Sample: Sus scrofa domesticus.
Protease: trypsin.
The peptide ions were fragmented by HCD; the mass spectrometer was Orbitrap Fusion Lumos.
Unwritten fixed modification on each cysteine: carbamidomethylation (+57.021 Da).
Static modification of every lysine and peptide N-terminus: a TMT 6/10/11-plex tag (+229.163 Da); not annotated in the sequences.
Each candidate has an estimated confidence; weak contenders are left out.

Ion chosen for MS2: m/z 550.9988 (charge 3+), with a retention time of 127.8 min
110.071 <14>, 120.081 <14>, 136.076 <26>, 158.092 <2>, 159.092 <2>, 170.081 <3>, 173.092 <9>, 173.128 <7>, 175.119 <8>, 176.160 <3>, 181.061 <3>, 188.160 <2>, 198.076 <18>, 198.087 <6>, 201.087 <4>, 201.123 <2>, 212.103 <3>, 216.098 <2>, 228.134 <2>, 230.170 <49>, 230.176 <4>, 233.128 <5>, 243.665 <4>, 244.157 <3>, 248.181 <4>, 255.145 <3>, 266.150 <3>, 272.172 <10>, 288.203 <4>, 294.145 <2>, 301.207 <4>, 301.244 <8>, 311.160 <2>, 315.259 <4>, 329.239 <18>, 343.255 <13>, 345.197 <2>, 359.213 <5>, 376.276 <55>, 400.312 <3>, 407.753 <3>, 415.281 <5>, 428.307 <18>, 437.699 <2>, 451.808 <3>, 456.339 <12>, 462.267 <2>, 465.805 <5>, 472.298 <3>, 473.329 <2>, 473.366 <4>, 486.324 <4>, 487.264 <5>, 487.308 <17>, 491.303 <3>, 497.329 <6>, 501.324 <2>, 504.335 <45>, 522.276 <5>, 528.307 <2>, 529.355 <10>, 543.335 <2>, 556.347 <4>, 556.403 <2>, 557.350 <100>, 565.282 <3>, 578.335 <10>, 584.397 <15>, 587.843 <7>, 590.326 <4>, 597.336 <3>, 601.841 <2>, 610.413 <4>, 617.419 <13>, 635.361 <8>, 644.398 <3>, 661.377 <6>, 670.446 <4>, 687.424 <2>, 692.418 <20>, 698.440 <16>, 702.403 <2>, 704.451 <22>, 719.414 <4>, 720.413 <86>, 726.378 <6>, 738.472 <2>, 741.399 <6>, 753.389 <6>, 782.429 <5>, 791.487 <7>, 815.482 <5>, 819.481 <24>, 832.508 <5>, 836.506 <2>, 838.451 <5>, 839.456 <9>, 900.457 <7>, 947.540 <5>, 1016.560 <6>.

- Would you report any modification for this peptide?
  Nope.

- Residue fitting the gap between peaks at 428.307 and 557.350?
  gap=129.043; residue=glutamate (E); residue mass=129.043

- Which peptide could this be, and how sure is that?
  - VVEYVQSLQK 99%

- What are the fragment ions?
  136.076 is Y immonium; 173.128 is int. SL-28; 198.087 is int. QS-18; 201.123 is int. SL; 216.098 is int. QS; 228.134 is int. VQ; 230.170 is whole tag; 244.157 is y_2-17(2+); 301.244 is a_1; 329.239 is b_1; 376.276 is y_1; 400.312 is a_2; 407.753 is y_5-18(2+); 428.307 is b_2; 486.324 is y_2-18; 487.308 is y_2-17; 504.335 is y_2; 529.355 is a_3; 557.350 is b_3; 617.419 is y_3; 687.424 is y_4-17; 692.418 is a_4; 702.403 is b_4-18; 704.451 is y_4; 720.413 is b_4; 791.487 is a_5; 815.482 is y_5-17; 819.481 is b_5; 832.508 is y_5; 947.540 is b_6; 1016.560 is b_7-18

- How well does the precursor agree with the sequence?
  Theoretical m/z 550.9992; mass error -0.7 ppm.